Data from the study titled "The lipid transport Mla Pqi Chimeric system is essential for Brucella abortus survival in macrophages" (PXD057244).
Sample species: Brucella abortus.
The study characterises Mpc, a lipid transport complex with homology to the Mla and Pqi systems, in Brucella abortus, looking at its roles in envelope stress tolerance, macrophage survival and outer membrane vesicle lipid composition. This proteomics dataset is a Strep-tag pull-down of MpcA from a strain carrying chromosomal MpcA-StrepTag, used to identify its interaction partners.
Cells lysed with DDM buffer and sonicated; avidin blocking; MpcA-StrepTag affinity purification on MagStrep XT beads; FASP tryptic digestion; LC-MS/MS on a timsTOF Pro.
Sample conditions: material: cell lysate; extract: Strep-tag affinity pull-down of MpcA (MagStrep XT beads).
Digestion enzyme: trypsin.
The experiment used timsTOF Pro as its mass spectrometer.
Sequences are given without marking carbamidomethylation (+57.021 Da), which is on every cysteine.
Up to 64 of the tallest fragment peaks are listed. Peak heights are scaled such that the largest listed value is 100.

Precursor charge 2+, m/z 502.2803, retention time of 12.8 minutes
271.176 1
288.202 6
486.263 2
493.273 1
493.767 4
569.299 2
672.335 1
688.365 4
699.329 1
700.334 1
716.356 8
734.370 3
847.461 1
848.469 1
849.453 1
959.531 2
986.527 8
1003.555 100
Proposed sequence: RISETELR
Assignment confidence: highly likely, 85%
Other possibilities: RISETEIR - less likely, 10%
Modifications: none; Molecular formula: C41H74N14O15; Monoisotopic mass: 1002.5458 Da; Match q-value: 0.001; Observed mass: 1002.546 Da; Order not fixed by the main ion series: S3-E4, T5-E6, L7-R8
Peak annotations (first sequence): 288.202: y2 +LR; 734.370: y6; 847.461: y7 +I; 486.263: b4; 716.356: b6 +TE; 271.176: y2-NH3; 569.299: b5-H2O; 699.329: b6-NH3; 688.365: a6; 493.273: precursor-H2O^2; 493.767: precursor-NH3^2; 1003.555: precursor